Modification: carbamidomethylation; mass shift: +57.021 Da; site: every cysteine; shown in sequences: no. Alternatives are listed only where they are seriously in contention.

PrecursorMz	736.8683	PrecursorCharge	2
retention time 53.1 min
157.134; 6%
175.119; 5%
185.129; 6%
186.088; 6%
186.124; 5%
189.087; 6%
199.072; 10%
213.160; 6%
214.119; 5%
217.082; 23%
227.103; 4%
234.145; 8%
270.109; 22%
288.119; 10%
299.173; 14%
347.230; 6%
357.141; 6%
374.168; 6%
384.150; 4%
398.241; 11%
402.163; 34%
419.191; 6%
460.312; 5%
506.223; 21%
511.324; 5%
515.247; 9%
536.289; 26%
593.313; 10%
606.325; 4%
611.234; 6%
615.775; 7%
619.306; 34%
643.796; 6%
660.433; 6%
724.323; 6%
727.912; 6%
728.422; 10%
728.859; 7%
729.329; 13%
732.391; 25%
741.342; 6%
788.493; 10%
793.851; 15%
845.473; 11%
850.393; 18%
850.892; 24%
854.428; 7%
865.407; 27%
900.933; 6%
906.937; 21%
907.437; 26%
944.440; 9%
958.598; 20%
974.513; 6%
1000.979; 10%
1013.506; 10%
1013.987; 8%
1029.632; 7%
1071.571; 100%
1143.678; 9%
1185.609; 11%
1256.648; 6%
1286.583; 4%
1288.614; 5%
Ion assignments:
175.119 y1 +R
419.191 y3 +ED
506.223 y4 +S
619.306 y5 +L
732.391 y6 +I
845.473 y7 +L
974.513 y8 +E
1071.571 y9 +P
536.289 y9 2+
1185.609 y10 +N
593.313 y10 2+
1256.648 y11 +A
217.082 b2 +DT
288.119 b3 +A
402.163 b4 +N
741.342 b7 +PEL
854.428 b8 +I
199.072 b2-H2O
270.109 b3-H2O
384.150 b4-H2O
611.234 b6-NH3
724.323 b7-NH3
189.087 a2
374.168 a4
186.088 internal AN
227.103 internal PE
Ranked matches:
- DTANPELILSEDR - 0.99
Formula: C61H101N17O25
Calculated mass: 1471.7155 Da
Backbone bonds with an ion: 10 of 12
Source protein: E3 ubiquitin-protein ligase TRIM11 (TRIM11, Q96F44)
Species: Homo sapiens
Precursor neutral mass: 1471.722 Da
Order not fixed by the main ion series: D1-T2, E11-D12

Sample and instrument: organism=Homo sapiens. Ions fragmented via HCD.